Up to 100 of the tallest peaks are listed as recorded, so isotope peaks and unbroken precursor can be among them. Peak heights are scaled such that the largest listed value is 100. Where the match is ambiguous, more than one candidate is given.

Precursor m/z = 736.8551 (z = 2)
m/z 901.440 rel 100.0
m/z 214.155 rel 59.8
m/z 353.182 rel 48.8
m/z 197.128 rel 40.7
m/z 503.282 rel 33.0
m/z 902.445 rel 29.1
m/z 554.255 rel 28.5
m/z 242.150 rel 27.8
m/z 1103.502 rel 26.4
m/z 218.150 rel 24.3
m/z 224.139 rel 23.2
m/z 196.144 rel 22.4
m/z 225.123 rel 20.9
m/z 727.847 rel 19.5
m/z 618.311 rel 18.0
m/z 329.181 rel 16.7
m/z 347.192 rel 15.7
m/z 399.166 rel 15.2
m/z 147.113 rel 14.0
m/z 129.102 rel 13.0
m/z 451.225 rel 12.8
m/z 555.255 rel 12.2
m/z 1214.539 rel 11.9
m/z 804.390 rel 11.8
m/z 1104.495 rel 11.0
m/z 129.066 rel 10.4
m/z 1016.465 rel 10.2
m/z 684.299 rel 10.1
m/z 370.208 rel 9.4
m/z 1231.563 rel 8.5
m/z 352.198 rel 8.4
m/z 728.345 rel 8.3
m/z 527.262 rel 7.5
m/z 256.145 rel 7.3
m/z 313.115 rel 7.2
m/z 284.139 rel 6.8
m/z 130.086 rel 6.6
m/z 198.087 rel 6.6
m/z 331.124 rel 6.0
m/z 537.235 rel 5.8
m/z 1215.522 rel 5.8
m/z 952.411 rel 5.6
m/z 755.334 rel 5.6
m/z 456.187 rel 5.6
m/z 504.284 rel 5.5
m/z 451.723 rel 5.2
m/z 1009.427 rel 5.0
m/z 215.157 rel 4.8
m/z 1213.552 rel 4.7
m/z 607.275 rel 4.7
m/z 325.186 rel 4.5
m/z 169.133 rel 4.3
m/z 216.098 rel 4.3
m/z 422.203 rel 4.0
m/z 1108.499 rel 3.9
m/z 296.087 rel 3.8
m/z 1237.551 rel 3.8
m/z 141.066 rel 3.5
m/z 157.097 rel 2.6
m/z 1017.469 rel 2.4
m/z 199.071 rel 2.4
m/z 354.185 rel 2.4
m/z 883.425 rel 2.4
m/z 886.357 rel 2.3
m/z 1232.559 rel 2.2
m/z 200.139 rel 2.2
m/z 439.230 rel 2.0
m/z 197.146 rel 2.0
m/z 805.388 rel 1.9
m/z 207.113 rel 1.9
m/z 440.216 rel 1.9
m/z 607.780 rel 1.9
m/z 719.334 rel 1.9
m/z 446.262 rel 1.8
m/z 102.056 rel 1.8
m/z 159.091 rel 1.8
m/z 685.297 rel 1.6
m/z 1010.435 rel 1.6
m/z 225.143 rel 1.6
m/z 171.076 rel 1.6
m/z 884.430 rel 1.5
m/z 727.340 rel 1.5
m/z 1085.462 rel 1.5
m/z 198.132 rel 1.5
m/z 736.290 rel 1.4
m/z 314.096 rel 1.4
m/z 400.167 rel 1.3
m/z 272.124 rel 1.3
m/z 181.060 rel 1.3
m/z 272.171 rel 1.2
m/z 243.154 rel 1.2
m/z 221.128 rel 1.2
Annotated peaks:
y1: 147.113
y2: 218.150
y3: 347.192
y4: 446.262
y5: 503.282
y6: 618.311
y7: 804.390
y8: 901.440
y8 2+: 451.225
y9: 1016.465
y10: 1103.502
y11: 1231.563
b2: 242.150
b3: 370.208
y1-H2O: 129.102
y1-NH3: 130.086
y2-H2O: 200.139
y3-H2O: 329.181
y8-H2O: 883.425
y11-H2O: 1213.552
y11-NH3: 1214.539
y11-H2O 2+: 607.275
b2-H2O: 224.139
b2-NH3: 225.123
b3-H2O: 352.198
b3-NH3: 353.182
b4-H2O: 439.230
b4-NH3: 440.216
b5-H2O: 554.255
b8-H2O: 952.411
b10-H2O: 1108.499
b11-H2O: 1237.551
a2: 214.155
precursor-H2O 2+: 727.847
int. GV: 157.097
int. QS-H2O: 198.087
int. QS: 216.098
int. PW-CO: 256.145
int. DGV: 272.124
int. PW: 284.139
int. QSD-H2O: 313.115
int. QSD: 331.124
int. DPW: 399.166
int. PWDG: 456.187
int. PWDGV: 555.255
int. PWDGVE: 684.299
E immonium: 102.056
W immonium: 159.091
a2 13C: 215.157
b2-H2O 13C: 225.143
b2 13C: 243.154
b3-NH3 13C: 354.185
int. DPW 13C: 400.167
y8 2+ 13C: 451.723
y5 13C: 504.284
y11-H2O 2+ 13C: 607.780
int. PWDGVE 13C: 685.297
precursor-H2O 2+ 13C: 728.345
y7 13C: 805.388
y8-H2O 13C: 884.430
y8 13C: 902.445
y9 13C: 1017.469
y10 13C: 1104.495
y11 13C: 1232.559
Peptide: QLQSDPWDGVEAK [confident]
Mods: none
Formula: C64H97N17O23
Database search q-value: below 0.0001
Precursor neutral mass: 1471.696 Da
Residues the ladder does not order: Q1-L2

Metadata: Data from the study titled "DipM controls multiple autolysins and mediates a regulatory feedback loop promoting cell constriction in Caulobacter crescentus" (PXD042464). Material from Caulobacter vibrioides was analysed. Recorded for this sample: strain: NA1000 derivative; material: cells; extract: anti-FLAG co-immunoprecipitation after formaldehyde crosslinking. Cleavage enzyme: trypsin. Mass spectrometer: Q Exactive Plus. Fragmentation method: HCD.